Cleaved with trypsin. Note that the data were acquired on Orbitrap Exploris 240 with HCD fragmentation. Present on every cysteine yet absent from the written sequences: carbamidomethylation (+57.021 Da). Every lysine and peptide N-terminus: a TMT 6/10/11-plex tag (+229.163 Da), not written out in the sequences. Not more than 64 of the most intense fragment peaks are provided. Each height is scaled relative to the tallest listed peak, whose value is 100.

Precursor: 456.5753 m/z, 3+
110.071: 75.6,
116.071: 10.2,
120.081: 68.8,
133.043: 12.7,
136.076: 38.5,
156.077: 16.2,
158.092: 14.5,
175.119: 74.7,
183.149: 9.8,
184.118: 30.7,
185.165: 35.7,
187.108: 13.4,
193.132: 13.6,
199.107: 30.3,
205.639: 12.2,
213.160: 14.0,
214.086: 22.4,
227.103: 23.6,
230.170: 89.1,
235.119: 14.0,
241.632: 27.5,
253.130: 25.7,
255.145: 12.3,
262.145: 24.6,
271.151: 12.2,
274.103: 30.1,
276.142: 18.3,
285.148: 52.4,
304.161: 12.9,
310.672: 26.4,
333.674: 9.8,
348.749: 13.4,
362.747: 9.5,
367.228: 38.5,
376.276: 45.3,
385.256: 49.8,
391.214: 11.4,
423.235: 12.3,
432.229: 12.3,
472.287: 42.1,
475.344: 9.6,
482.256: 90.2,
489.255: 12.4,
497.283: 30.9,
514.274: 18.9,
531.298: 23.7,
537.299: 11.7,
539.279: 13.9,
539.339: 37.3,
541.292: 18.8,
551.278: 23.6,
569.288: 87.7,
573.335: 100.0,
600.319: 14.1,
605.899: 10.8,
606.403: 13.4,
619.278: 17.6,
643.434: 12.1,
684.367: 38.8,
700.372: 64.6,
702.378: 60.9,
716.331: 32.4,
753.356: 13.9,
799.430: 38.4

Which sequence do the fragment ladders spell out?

With a charge of 3+, the precursor at m/z 456.5753 amounts to 1366.704 Da as a neutral molecule.

The y series is read from the C-terminus and starts from water plus a proton (19.018):
y1 175.119: +156.101 = R
y3 385.256: +210.137 = a gap that fits L/I + P (order open)
y4 472.287: +87.031 = S
y5 573.335: +101.048 = T
y6 702.378: +129.043 = E
y7 799.430: +97.052 = P
Interval from the last y ion to the full peptide (MH+): 568.28 = an open gap

b ladder (N-terminus first), start = proton (1.007):
b1 367.228: +366.221 = H with the terminal +229.16
b2 482.256: +115.028 = D
b3 569.288: +87.032 = S

These singly charged ions give only part of the sequence: HDSPETS[210.137 Da]R.

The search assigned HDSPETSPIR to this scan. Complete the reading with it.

- PI: calculated 210.137, observed 210.137
Total: 1366.704 Da calculated, 1366.704 Da from the precursor.

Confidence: confident, 99%
Explained peaks: 110.071 (Imm-H) | 158.092 (y1-NH3) | 175.119 (y1) | 184.118 (b1^2) | 193.132 (y3^2) | 199.107 (internal PE-CO) | 227.103 (internal PE) | 230.170 (intact tag) | 241.632 (b2^2) | 276.142 (b3-H2O^2) | 285.148 (b3^2) | 333.674 (b4^2) | 367.228 (b1) | 385.256 (y3) | 391.214 (y7-H2O^2) | 472.287 (y4) | 482.256 (b2) | 541.292 (a3) | 551.278 (b3-H2O) | 569.288 (b3) | 573.335 (y5) | 684.367 (y6-H2O) | 702.378 (y6) | 799.430 (y7)